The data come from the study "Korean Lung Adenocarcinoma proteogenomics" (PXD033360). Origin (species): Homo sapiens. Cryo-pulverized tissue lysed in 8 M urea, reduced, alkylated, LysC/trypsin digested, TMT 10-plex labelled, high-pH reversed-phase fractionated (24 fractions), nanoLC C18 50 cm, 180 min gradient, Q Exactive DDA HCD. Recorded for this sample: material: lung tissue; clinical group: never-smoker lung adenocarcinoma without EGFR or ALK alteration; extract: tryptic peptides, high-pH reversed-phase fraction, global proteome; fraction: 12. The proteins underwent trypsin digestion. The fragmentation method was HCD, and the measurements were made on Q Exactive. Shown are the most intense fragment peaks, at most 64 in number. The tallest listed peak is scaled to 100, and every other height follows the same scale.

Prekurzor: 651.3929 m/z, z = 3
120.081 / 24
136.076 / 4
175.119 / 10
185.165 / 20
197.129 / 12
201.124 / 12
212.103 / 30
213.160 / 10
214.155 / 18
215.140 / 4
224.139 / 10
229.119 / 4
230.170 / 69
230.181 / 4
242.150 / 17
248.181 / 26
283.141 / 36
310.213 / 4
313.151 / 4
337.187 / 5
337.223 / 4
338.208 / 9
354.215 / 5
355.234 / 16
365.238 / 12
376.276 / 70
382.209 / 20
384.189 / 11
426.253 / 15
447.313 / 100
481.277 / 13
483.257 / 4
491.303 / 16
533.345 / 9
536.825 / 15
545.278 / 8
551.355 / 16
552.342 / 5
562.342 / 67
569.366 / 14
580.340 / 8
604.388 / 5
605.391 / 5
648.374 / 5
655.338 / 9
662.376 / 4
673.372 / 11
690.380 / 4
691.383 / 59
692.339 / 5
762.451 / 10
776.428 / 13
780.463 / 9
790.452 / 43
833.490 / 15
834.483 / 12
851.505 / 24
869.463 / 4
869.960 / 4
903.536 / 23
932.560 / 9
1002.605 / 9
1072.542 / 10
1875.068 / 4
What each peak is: {"int. VI-CO": 185.165, "int. LT-H2O": 197.129, "int. VE-CO": 201.124, "int. PN": 212.103, "int. VI": 213.160, "a2": 214.155, "int. LT": 215.140, "b2-H2O": 224.139, "int. VE": 229.119, "tag ion": 230.170, "b2": 242.150, "int. PNA": 283.141, "int. TPN": 313.151, "y4-H2O²⁺": 337.187, "b3-H2O": 337.223, "b3-NH3": 338.208, "b3": 355.234, "y1": 376.276, "int. PNAV": 382.209, "int. TPNA": 384.189, "y2": 447.313, "int. PNAVV": 481.277, "b5-H2O": 551.355, "b5-NH3": 552.342, "y3": 562.342, "b5": 569.366, "y4-H2O": 673.372, "y4": 691.383, "b7-H2O": 762.451, "b7": 780.463, "y5": 790.452, "b8-H2O": 833.490, "b8": 851.505, "y6": 903.536, "b9-H2O": 932.560, "y7": 1002.605}
Peptide: QLLLTPNAVVIVEDAK(tmt) [99%]
Mods: a TMT 6/10/11-plex tag on K16
Molecular formula: C86[13C]4H155N20[15N]O26
Error: +0.6 ppm
Backbone bonds with an ion: 12 of 15
From protein: Unconventional myosin-Ic (MYO1C, O00159)
Protein positions: 939-954
Observed mass: 1951.157 Da
Residues the ladder does not order: Q1-L2, L4-T5, P6-N7